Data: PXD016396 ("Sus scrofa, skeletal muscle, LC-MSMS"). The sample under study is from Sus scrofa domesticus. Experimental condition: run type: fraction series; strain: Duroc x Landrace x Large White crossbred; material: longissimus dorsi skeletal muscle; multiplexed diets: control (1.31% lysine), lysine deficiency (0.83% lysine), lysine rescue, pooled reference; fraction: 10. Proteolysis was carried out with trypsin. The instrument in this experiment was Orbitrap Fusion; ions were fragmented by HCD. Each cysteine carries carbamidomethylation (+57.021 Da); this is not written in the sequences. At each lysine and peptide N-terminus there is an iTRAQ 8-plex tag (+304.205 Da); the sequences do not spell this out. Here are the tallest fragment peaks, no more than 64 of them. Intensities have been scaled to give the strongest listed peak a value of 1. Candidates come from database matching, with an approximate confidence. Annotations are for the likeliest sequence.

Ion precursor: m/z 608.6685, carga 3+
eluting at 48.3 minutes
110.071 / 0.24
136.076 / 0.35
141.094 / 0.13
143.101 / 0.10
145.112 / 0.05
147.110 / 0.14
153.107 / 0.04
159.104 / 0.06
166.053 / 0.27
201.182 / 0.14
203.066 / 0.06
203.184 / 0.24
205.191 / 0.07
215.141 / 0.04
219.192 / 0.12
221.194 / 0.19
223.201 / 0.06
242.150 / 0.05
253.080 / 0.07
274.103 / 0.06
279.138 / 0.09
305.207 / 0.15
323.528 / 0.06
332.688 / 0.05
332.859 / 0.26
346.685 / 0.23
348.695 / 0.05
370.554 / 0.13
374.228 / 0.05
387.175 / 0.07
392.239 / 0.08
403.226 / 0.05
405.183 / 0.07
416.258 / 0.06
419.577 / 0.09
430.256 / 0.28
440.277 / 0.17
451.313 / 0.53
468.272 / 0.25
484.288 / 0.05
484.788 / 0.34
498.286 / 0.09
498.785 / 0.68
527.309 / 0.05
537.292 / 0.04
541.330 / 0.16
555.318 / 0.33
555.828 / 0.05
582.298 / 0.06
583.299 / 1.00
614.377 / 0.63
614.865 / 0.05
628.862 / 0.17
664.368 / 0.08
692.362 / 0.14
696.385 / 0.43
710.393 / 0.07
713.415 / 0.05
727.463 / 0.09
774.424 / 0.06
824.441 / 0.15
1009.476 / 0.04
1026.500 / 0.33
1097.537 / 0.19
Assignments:
immonium Y	136.076
int. SD	203.066
int. LQ	242.150
int. SDA	274.103
a1	440.277
y1	451.313
b1	468.272
b2	583.299
y2	614.377
b3	696.385
y3	727.463
b4	824.441
b6-NH3	1009.476
b6	1026.500
b7	1097.537
Putative IDs:
#1 YDLQSDAIYK (prob. 50%)
#2 YDLQSDALYK (prob. 50%)